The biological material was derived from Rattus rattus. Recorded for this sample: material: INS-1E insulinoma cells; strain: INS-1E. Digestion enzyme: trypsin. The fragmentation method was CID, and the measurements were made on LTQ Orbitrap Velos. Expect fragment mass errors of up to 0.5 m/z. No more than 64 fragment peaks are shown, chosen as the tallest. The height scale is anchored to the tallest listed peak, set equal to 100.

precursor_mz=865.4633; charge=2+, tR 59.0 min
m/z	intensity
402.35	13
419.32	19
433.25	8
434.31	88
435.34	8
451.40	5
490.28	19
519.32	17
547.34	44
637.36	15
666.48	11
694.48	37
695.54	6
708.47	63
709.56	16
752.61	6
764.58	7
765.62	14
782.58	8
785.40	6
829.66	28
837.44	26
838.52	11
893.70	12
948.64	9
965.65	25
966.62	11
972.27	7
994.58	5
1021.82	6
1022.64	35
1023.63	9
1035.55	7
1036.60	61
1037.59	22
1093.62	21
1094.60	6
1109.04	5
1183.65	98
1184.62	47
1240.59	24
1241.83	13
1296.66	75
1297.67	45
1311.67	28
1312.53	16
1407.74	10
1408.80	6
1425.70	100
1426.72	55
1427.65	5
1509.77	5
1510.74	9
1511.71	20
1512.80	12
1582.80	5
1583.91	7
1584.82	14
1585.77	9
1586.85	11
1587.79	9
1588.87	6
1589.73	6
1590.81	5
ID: [iTRAQ8plex]-EIFAQEAFAPFR - secure, 99%
Mods: an iTRAQ 8-plex tag on the N-terminus
Calculated mass: 1728.9142 Da
Precursor error: -1.2 ppm
Intensity explained: 69%
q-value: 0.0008
Annotation: y3-NH3 402.35, y3 419.32, b1 434.31, b1 iso1 435.34, y4 490.28, b2 547.34, y5 637.36, a3 666.48, b3 694.48, b3 iso1 695.54, y6 708.47, y6 iso1 709.56, b4 765.62, y7 837.44, y7 iso1 838.52, b5 893.70, y8 965.65, y8 iso1 966.62, a6 994.58, b6 1022.64, b6 iso1 1023.63, y9 1036.60, y9 iso1 1037.59, b7 1093.62, b7 iso1 1094.60, y10 1183.65, y10 iso1 1184.62, b8 1240.59, y11 1296.66, y11 iso1 1297.67, b9 1311.67, b9 iso1 1312.53, b10 1408.80